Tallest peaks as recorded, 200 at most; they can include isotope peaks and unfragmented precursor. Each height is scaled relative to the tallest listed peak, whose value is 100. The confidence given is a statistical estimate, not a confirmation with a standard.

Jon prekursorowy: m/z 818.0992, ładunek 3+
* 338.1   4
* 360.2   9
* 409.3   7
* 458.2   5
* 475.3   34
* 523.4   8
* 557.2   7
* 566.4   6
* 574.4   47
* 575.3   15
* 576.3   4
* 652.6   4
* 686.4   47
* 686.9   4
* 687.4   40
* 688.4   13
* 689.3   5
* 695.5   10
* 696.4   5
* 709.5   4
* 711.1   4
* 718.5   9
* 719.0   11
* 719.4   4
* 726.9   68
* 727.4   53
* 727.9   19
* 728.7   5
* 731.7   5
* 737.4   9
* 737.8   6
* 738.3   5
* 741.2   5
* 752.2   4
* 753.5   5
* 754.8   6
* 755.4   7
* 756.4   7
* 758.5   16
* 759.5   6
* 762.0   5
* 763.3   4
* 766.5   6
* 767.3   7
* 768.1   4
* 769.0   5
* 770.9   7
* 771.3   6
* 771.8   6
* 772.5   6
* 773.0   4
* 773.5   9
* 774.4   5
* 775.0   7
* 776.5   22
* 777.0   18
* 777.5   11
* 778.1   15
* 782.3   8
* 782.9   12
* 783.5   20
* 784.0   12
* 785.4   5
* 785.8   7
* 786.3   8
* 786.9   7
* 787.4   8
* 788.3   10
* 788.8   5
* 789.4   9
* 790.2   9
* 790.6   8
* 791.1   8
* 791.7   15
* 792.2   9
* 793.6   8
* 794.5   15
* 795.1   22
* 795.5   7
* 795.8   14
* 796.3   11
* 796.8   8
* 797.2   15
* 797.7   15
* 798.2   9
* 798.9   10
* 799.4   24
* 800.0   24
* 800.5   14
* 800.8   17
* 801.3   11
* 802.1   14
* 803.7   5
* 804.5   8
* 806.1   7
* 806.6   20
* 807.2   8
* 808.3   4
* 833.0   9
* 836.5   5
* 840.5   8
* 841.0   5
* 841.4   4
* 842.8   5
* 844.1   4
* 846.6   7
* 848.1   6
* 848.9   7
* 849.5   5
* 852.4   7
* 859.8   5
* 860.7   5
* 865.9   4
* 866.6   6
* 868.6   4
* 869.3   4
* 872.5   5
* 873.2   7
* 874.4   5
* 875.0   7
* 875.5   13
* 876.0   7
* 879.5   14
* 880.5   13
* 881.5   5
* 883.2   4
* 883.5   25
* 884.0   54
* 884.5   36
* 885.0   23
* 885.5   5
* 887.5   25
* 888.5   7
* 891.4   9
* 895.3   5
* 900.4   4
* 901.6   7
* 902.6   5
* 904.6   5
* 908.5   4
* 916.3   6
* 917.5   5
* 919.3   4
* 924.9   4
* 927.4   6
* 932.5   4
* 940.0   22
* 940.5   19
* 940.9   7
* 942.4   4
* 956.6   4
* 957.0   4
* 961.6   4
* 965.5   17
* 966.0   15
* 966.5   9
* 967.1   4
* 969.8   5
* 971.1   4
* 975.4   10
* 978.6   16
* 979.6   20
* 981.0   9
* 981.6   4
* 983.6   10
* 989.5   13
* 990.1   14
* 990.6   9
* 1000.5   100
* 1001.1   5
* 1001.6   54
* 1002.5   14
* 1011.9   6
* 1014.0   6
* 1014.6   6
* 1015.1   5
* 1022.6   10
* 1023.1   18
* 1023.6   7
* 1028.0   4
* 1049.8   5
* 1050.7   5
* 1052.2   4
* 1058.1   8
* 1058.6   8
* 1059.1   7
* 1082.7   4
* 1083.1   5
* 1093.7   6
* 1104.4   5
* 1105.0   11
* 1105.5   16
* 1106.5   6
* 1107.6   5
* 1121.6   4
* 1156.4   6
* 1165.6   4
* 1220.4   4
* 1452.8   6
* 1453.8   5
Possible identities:
* (-17.03)-QLLANYSQVPQNLIEAIVDANR [confident]
Modified residues: cyclisation to pyroglutamate on the N-terminus
Chemical formula: C108H174N30O35
Precursor mass error: -0.0 ppm
Matched intensity: 28%
Cleavages seen: 12 of 21
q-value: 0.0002
Source protein: UDP-glucose 6-dehydrogenase (Blon_2389, B7GNT8)
Location: 282-303
Order not fixed by the main ion series: Q1-L3, V9-I14, A20-R22
Peak annotations: 338.1: b3+ | 360.2: y3+ | 409.3: b4+ | 475.3: y4+ | 523.4: b5+ | 574.4: y5+ | 575.3: y5+ iso1 | 686.4: b6+ | 687.4: y6+ | 688.4: y6+ iso1 | 726.9: y13++ or b13++ | 758.5: y7+ | 759.5: y7+ iso1 | 773.5: b7+ | 776.5: y14++ | 783.5: b14++ | 840.5: y15++ | 883.5: b8-H2O+ or b16++ | 887.5: y8+ | 888.5: y8+ iso1 | 940.0: b17++ | 965.5: y17++ | 989.5: b18++ | 1000.5: y9+ or b9+ | 1022.6: y18++

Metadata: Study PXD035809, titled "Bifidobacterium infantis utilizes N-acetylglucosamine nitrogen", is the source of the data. Species listed for the study: Bifidobacterium longum subsp. infantis and Bifidobacterium longum subsp. infantis ATCC 15697 = JCM 1222 = DSM 20088. Enzymatic digestion was performed using trypsin. Mass spectrometer used: Orbitrap Fusion. MS2 resolution: low (0.5 m/z tolerance).